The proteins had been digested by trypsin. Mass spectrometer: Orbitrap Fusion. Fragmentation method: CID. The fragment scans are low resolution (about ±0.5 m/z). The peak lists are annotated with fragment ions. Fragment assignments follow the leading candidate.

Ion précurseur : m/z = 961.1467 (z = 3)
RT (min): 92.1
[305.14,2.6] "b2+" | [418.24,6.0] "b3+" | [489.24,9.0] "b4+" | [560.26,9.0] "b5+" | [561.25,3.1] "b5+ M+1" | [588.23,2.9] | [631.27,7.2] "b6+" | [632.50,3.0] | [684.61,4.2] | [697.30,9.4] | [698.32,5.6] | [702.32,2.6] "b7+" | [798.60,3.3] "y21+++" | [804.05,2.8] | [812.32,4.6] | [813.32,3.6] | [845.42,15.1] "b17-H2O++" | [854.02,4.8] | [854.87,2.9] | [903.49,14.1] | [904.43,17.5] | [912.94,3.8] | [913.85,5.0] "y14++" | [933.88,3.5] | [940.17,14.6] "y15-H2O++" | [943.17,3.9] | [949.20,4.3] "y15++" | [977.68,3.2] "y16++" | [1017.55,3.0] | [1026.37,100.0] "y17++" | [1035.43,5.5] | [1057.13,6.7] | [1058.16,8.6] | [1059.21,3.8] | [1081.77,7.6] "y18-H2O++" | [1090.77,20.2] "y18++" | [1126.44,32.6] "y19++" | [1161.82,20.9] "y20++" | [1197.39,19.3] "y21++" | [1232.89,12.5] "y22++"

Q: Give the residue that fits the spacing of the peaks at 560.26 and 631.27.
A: The spacing comes out at 71.01. That corresponds to alanine (A), residue mass 71.04.

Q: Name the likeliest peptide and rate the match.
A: (ac)-M(ox)DLAAAAEPGAGSQHLEVRDEVAEK(tmt)
Probability: 99%

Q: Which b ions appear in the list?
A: b2, b3, b4, b5, b6 and b7.

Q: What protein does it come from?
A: DNA replication licensing factor MCM6 (MCM6, Q14566), residues 1 to 25.